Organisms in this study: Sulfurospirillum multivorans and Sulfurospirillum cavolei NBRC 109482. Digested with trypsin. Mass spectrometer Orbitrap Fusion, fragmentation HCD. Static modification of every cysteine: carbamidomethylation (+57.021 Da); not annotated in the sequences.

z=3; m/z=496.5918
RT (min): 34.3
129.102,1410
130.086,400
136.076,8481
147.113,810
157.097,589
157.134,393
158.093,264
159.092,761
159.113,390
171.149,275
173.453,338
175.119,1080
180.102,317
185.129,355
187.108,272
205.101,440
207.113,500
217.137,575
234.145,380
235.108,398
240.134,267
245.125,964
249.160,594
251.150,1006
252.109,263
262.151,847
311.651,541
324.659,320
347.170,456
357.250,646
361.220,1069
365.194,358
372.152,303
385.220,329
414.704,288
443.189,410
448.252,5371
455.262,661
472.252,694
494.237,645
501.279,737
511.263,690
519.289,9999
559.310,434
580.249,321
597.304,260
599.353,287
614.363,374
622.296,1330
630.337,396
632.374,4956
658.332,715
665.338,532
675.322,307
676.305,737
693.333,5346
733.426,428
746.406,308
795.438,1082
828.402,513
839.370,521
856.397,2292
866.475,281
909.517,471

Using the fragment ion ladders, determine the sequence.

Precursor (3+) at m/z 496.5918: neutral mass 1486.754 Da.

We read the y series from the C-terminus, starting from water plus a proton (19.018):
y1 175.119: +156.101 = R
y2 262.151: +87.032 = S
y3 361.220: +99.069 = V
y4 448.252: +87.032 = S
y5 519.289: +71.037 = A
y6 632.374: +113.085 = L/I
y7 795.438: +163.064 = Y
y8 866.475: +71.037 = A
Going from the last y ion to the whole peptide (MH+): 621.29 = an unresolved gap

b-ion ladder, read starting at the N-terminus, from a single proton (1.007):
b2 251.150: +250.143 = a mass that would fit H + L/I
b3 365.194: +114.044 = N
b4 494.237: +129.043 = E
b5 622.296: +128.059 = Q
b6 693.333: +71.037 = A
b7 856.397: +163.064 = Y

Combined: (250.143 Da)NEQAYLASVSR. These steps give only the mass of each gap. Mass does not tell L from I, so L stands for either.

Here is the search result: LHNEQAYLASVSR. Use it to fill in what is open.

250.143 Da is LH, whose residues add up to 250.143.
Calculated mass 1486.753 Da; observed 1486.754 Da.

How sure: confident
Assignments: 175.119 y1 | 262.151 y2 | 361.220 y3 | 448.252 y4 | 519.289 y5 | 632.374 y6 | 795.438 y7 | 866.475 y8 | 251.150 b2 | 365.194 b3 | 494.237 b4 | 622.296 b5 | 311.651 b5(2+) | 693.333 b6 | 347.170 b6(2+) | 856.397 b7 | 158.093 y1-17 | 245.125 y2-17 | 501.279 y5-18 | 614.363 y6-18 | 675.322 b6-18 | 676.305 b6-17 | 839.370 b7-17 | 665.338 a6 | 828.402 a7 | 157.134 internal-LA-28 | 159.113 internal-SV-28 | 185.129 internal-LA | 187.108 internal-SV | 207.113 internal-AY-28 | 235.108 internal-AY | 252.109 internal-HN | 372.152 internal-NEQ | 443.189 internal-NEQA | 136.076 immonium Y